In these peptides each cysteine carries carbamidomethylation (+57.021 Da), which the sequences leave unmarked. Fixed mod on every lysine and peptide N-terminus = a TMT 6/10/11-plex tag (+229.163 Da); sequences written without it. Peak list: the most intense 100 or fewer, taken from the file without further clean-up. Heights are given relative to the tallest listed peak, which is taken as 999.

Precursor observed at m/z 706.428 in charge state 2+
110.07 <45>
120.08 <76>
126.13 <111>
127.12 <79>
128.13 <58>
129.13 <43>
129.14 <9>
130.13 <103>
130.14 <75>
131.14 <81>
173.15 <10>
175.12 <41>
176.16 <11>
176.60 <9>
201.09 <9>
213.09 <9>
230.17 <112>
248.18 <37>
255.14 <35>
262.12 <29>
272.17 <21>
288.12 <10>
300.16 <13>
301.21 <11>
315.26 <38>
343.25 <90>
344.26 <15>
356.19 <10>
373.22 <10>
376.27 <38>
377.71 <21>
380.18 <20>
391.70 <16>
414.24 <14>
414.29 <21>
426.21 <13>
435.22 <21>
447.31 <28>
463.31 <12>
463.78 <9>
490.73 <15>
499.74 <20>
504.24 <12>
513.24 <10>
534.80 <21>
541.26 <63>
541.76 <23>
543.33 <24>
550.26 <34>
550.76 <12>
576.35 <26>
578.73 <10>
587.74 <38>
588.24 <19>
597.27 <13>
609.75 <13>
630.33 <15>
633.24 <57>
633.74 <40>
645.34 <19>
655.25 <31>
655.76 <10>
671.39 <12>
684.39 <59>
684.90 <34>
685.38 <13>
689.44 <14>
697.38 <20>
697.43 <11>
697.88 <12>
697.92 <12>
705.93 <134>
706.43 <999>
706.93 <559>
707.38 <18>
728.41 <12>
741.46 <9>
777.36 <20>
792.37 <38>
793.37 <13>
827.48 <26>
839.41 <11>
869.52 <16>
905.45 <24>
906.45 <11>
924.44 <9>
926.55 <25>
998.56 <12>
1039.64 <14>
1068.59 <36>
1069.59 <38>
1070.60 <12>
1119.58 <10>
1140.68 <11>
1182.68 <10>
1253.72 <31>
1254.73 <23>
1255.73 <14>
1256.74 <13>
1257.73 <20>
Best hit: LAEQGVVITPR
Estimated probability: 0.99
Lower-ranked matches: nothing close
Modified residues: only the fixed ones | Chemical formula: C60[13C]4H111N16[15N]O18 | Monoisotopic mass: 1410.8398 Da | Explained intensity: 63% | Precursor neutral mass: 1410.841 Da | Order taken from the database: none
Explained peaks: y1 at 175.12; y2 at 272.17; y3 at 373.22; y7 at 741.46; y8 at 869.52; y9 at 998.56; y10 at 1069.59; b1 at 343.25; b2 at 414.29; b3 at 543.33; b4 at 671.39; b5 at 728.41; b6 at 827.48; b7 at 926.55; b8 at 1039.64; b9 at 1140.68; y2-17 at 255.14; y3-17 at 356.19; a1 at 315.26; parent^2 at 706.43; whole tag at 230.17; reporter ion at 126.13; reporter ion at 127.12; reporter ion at 128.13; reporter ion at 129.13; reporter ion at 129.14; reporter ion at 130.13; reporter ion at 130.14; reporter ion at 131.14; b1 isotope at 344.26; parent^2 isotope at 706.93; y10 isotope at 1070.60

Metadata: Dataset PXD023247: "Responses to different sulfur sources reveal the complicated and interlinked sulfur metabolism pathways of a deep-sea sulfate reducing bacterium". Source species: Oceanidesulfovibrio marinus. Experimental condition: run type: fraction series; strain: CS1; material: cells. The peptides come from proteins digested with trypsin. Instrument used: Q Exactive Plus. Fragmentation used: HCD.